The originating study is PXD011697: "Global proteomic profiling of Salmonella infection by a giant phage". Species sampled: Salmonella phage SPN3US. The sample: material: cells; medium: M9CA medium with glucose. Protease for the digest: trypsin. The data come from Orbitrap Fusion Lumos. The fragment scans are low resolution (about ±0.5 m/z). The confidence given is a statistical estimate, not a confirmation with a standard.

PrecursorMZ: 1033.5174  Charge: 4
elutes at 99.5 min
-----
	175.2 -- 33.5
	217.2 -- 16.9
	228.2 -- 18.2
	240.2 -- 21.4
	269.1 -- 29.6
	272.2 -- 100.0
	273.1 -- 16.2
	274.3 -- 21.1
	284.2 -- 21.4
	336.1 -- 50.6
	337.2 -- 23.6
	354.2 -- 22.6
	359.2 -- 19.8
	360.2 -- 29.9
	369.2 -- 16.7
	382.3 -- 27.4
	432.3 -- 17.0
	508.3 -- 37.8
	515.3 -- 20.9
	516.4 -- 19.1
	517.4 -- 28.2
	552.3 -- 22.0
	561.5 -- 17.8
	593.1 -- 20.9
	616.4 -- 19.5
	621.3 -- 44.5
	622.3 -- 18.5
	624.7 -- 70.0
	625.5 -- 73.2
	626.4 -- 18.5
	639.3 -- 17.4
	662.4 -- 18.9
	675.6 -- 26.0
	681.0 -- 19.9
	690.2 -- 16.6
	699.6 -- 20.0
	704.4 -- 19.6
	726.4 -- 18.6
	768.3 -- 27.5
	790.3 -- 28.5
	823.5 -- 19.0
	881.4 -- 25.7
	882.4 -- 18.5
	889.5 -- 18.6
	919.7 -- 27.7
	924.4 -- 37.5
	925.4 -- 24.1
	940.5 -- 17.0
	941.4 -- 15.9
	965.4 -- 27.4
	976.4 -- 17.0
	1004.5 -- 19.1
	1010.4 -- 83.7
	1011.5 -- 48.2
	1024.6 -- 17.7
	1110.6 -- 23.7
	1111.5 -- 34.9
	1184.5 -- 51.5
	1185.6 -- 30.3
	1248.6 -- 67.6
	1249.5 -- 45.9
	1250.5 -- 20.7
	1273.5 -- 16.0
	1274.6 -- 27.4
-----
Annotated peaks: 175.2 y1, 274.3 y2, 369.2 y3-H2O, 508.3 b4, 515.3 y4, 621.3 b5, 622.3 b5 M+1, 624.7 y10++, 662.4 y5, 768.3 b6, 790.3 y6, 881.4 b7, 882.4 b7 M+1, 889.5 y7, 919.7 b16++, 1004.5 y8, 1010.4 b8, 1011.5 b8 M+1, 1248.6 y10, 1249.5 y10 M+1
Peptide matches:
* NQHQIFLEPEGLTSNEIYPNGISTSLPFDVQM[+15.9949]QIVR | 0.90
Modifications: oxidation on M32 | Chemical formula: C183H284N48O59S | Calculated mass: 4130.0419 Da | Precursor mass error: -0.3 ppm | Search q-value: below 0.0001 | Observed mass: 4130.040 Da | Order not shown by the fragments: N1-Q4, P9-E16, I17-L26, P27-F28, Q33-I34